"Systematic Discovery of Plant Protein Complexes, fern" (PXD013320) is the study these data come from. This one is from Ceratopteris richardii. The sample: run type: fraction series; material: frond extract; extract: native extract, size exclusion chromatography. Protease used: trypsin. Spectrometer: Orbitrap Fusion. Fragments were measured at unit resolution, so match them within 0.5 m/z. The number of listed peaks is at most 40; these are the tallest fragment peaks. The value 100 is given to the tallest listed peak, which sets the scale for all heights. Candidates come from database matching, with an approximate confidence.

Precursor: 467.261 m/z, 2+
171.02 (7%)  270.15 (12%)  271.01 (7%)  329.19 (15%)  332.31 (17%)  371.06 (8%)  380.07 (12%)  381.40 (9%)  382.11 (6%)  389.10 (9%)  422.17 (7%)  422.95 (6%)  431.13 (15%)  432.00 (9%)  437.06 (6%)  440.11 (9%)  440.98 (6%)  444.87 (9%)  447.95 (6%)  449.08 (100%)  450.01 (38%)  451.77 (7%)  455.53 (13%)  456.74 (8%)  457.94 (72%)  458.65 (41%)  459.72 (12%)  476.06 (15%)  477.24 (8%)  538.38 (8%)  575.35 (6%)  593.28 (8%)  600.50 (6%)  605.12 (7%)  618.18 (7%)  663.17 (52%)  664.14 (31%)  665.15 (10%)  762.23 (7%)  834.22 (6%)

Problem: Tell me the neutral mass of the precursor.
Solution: In daltons, 932.507, from (m/z − 1.00728) × 2.

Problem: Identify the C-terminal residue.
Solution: Arginine (R).

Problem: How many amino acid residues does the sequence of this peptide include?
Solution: It has 9 residues.

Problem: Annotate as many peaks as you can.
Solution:
mz,ion
329.19,y3+
389.10,y7++
440.11,b5-H2O+
458.65,p-H2O++
476.06,y4+
605.12,b6+
834.22,y8+

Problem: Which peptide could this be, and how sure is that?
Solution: VGSTIFGPR
Estimated probability: 0.95

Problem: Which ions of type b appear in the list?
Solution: b6.

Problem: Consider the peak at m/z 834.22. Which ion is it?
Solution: The ion y8+ accounts for m/z 834.22: the last 8 residues (GSTIFGPR), charge 1+.

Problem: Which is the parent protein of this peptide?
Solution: Pyridoxal phosphate homeostasis protein (KP509_28G039400, A0A8T2RCM5), residues 251 to 259.